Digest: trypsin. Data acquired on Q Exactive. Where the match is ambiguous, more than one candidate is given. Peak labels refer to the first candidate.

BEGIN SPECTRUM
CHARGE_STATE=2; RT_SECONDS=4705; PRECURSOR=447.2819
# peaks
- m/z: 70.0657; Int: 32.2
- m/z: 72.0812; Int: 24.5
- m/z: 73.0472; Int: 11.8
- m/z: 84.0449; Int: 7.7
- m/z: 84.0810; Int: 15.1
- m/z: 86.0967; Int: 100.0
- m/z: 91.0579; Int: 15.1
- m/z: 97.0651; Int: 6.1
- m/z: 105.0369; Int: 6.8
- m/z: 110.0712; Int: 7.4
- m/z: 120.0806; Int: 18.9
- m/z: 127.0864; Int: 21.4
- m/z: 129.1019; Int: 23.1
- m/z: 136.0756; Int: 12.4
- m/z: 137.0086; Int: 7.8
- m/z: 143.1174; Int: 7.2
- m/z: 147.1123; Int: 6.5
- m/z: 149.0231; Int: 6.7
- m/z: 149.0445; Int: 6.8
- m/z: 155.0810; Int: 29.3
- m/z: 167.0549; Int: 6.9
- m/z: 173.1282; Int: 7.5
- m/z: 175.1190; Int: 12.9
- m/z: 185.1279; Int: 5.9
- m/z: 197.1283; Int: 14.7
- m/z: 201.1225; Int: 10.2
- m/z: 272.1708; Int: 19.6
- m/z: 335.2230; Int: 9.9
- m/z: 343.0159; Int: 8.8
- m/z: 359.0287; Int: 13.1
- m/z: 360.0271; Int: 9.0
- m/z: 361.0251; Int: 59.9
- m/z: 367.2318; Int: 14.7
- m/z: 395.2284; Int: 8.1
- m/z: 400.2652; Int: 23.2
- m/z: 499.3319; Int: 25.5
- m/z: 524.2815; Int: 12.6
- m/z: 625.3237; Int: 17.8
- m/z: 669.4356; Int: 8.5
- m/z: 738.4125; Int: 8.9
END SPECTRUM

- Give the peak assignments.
  70.0657 (imm P) | 72.0812 (imm V) | 84.0449 (a1) | 84.0810 (imm K-NH3) | 86.0967 (imm L/I) | 175.1190 (y1) | 197.1283 (a2) | 272.1708 (y2) | 335.2230 (y6++) | 367.2318 (a4) | 395.2284 (b4) | 400.2652 (y3) | 499.3319 (y4) | 669.4356 (y6)

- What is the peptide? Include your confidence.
  - (-17.03)-QIGLVKPR [confident]

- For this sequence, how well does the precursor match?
  Expected m/z 447.2820; deviation -0.2 ppm.

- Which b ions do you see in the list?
  b4.